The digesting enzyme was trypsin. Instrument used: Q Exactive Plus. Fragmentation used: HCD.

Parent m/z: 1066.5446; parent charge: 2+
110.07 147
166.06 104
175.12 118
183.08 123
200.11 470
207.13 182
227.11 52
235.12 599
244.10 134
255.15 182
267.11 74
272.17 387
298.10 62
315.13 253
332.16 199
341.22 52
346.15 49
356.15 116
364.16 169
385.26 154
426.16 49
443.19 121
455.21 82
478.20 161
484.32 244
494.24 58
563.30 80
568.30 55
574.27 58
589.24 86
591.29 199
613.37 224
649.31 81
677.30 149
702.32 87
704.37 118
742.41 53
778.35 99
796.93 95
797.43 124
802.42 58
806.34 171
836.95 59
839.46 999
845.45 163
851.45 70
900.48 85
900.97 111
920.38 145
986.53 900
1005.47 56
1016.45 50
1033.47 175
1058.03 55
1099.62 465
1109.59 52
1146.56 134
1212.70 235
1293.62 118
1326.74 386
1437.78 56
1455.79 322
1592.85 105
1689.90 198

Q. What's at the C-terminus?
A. Arginine (R).

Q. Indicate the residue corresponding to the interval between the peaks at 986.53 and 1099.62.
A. Subtraction gives 113.09, which matches the residue mass of leucine or isoleucine (L/I) (113.08).

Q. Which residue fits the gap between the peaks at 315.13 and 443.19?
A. Measured gap 128.06 versus residue mass 128.06: a match to glutamine (Q).

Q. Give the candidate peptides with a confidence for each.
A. AQDQPHENLIFPEEVLPR - 0.99

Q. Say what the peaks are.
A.
  839.46 y7
  986.53 y8
  1099.62 y9
  272.17 y2
  1326.74 y11
  1455.79 y12
  315.13 b3
  484.32 y4
  1212.70 y10
  613.37 y5
  591.29 int(PHENL)
  1689.90 y14
  255.15 y2-NH3
  1033.47 b9
  806.34 b7
  364.16 int(PHE)
  845.45 y14 2+
  478.20 int(DQPH)
  385.26 y3
  677.30 b6
  920.38 b8
  1146.56 b10
  797.43 y13 2+ iso1
  443.19 b4
  1293.62 b11
  704.37 int(PHENLI)
  356.15 int(PEE)
  900.97 y15-NH3 2+
  1592.85 y13
  778.35 a7
  796.93 y13 2+
  900.48 y15-H2O 2+
  455.21 int(PEEV)
  649.31 a6
  267.11 int(HE)
  298.10 b3-NH3
  836.95 y14-NH3 2+
  494.24 int(HENL)
  1437.78 y12-H2O
  1005.47 a9
  1058.03 parent-NH3 2+
  568.30 int(PEEVL)
  742.41 y6
  341.22 int(NLI)
  1016.45 b9-NH3
  426.16 b4-NH3
  346.15 int(PHE-H2O)

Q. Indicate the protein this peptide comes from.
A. Photosystem II D2 protein (psbD, P56761), residues 332 to 349.

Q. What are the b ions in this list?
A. b3, b4, b6, b7, b8, b9, b10 and b11.

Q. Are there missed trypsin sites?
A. Missed sites: 0.

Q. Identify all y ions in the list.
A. y2, y3, y4, y5, y6, y7, y8, y9, y10, y11, y12, y13 and y14.